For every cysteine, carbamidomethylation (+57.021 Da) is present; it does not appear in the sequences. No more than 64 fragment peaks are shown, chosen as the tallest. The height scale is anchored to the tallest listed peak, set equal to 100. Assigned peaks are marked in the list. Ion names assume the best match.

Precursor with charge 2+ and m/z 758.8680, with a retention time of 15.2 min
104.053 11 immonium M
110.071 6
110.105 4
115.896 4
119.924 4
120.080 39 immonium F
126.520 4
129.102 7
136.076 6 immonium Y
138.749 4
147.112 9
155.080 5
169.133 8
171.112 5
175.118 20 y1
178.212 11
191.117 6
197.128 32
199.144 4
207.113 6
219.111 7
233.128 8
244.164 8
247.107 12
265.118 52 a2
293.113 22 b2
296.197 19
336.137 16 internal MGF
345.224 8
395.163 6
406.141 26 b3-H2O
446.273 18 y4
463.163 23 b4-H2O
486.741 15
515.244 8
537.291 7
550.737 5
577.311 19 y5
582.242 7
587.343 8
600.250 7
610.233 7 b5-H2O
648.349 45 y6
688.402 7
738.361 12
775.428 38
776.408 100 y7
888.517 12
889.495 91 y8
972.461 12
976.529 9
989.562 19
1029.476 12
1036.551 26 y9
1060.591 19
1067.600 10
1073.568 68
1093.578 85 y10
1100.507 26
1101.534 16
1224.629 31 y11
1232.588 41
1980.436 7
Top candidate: EYMGFIQAMSALR
Est. probability: 0.99
Modifications: none
Chemical formula: C67H105N17O19S2
Share of listed intensity explained: 54%
Bond coverage: 9 of 12
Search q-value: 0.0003

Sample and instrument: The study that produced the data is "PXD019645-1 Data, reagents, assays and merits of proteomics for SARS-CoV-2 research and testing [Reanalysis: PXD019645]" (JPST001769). Digestion enzyme: trypsin. MS instrument: Orbitrap Fusion Lumos.